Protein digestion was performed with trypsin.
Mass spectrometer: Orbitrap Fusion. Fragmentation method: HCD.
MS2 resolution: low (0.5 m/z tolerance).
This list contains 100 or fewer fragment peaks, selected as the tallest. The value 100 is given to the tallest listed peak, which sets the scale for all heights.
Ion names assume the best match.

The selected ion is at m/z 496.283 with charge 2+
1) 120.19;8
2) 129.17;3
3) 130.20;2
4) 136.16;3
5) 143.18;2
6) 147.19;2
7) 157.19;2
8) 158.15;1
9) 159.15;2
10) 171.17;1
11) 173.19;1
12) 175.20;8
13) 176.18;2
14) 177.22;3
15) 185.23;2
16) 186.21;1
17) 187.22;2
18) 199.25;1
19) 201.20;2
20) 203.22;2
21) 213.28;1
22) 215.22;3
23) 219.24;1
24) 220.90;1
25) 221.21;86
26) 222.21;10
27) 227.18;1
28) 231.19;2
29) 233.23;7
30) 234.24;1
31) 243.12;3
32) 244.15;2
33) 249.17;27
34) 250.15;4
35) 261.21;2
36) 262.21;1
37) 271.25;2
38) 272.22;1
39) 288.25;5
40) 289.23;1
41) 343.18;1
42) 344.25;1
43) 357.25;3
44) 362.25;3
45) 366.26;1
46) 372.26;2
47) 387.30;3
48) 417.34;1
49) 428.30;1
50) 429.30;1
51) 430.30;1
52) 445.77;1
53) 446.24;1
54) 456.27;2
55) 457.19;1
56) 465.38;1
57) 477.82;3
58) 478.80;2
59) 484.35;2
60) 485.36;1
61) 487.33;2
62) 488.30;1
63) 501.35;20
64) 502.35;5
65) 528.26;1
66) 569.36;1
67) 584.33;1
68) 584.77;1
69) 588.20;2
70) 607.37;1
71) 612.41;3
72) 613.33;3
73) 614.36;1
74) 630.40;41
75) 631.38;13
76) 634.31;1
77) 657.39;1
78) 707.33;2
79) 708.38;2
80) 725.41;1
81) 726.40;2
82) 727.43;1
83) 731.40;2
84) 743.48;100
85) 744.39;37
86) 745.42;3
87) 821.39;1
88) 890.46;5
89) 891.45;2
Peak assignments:
175.20 y1
288.25 y2
387.30 y3
501.35 y4
630.40 y5
743.48 y6
890.46 y7
249.17 b2
362.25 b3
612.41 y5-H2O
726.40 y6-NH3
221.21 a2
487.33 precursor-H2O^2
120.19 imm. F
502.35 y4 M+1
631.38 y5 M+1
727.43 y6-NH3 M+1
744.39 y6 M+1
891.45 y7 M+1
Interpretation: TFLENVLR, high, 99%
Matched intensity: 73%
Cleavages seen: 7 of 7
Measured neutral mass: 990.551 Da